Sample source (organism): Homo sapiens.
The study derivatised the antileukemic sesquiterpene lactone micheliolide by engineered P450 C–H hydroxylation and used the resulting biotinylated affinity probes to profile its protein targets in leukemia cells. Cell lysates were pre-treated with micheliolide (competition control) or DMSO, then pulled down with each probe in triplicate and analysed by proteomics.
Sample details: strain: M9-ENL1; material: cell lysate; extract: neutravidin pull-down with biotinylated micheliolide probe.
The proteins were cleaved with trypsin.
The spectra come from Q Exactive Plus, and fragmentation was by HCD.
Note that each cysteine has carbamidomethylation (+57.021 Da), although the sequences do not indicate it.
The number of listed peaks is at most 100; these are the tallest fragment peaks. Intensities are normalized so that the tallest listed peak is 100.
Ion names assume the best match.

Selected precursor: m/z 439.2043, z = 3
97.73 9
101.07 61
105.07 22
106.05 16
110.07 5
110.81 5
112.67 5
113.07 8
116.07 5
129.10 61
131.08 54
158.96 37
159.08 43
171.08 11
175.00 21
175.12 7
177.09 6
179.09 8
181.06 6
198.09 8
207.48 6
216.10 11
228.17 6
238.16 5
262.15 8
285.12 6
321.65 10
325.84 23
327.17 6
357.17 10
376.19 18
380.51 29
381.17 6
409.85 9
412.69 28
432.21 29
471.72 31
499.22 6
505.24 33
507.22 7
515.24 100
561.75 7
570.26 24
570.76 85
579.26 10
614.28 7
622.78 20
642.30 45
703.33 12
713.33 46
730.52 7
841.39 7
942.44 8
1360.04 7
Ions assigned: 101.07 is imm(Q), 110.07 is imm(H), 131.08 is a2, 159.08 is b2, 175.12 is y1, 198.09 is int SQ-H2O, 216.10 is int SQ, 262.15 is y2, 321.65 is y5++, 357.17 is y6++, 376.19 is y3, 412.69 is y7-NH3++, 471.72 is y8++, 505.24 is y4, 515.24 is y9++, 570.26 is y10-H2O++, 570.76 is y10-NH3++, 579.26 is y10++, 622.78 is y11++, 642.30 is y5, 713.33 is y6, 841.39 is y7, 942.44 is y8
Best match: ASQSTQAHENSR
Probability correct: 99%
PTMs: none
Molecular formula: C50H82N20O22
Share of listed intensity explained: 63%
Backbone bonds with an ion: 11 of 11
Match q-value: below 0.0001
Protein match: Coronin-7 (CORO7, P57737)
Protein positions: 203-214
Species: Homo sapiens